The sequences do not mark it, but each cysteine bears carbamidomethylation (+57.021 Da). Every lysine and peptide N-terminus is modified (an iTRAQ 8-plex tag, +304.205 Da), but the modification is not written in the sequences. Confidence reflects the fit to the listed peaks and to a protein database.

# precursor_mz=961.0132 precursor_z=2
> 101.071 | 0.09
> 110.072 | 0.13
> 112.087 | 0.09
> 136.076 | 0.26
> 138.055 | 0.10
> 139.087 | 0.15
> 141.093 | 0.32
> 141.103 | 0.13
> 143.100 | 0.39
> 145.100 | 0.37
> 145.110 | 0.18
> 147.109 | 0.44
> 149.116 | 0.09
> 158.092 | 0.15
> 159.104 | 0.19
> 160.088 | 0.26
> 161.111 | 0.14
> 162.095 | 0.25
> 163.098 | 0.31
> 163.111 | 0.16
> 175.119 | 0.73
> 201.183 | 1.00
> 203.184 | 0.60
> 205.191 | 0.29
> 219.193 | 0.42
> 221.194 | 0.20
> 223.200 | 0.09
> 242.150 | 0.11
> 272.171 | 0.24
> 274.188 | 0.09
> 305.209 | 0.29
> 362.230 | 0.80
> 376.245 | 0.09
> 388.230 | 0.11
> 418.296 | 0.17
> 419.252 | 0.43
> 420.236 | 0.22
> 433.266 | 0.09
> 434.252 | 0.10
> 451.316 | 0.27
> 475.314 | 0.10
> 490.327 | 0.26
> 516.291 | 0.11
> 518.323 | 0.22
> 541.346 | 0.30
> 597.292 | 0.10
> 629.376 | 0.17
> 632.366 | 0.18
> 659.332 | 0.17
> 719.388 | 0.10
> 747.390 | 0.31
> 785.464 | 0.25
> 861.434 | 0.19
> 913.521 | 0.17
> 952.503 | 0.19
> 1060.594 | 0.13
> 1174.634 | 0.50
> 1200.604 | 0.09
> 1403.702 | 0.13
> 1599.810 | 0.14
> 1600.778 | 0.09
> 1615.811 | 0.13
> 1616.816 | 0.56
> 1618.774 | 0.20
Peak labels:
y1: 175.119
y2: 274.188
y3: 388.230
y4: 516.291
y5: 629.376
y7: 785.464
y8: 913.521
y9: 1060.594
y10: 1174.634
y12: 1403.702
b1: 362.230
b2: 419.252
b3: 518.323
b4: 632.366
b5: 747.390
b6: 861.434
y1-NH3: 158.092
a3: 490.327
parent-NH3++: 952.503
immonium Q: 101.071
immonium R-NH3: 112.087
Rank 1: GGVNDNFQGVLQNVR - almost certain
Mods: only the fixed ones
Monoisotopic mass: 1920.0120 Da
Explained intensity: 35%
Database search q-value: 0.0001
Species: Homo sapiens
Observed mass: 1920.012 Da
Order taken from the database: G9-V10

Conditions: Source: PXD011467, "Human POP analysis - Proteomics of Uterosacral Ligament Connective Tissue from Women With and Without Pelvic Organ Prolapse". In terms of species, the sample is from Homo sapiens. The sample: material: uterosacral ligament connective tissue. Digestion enzyme: trypsin. MS instrument: Q Exactive.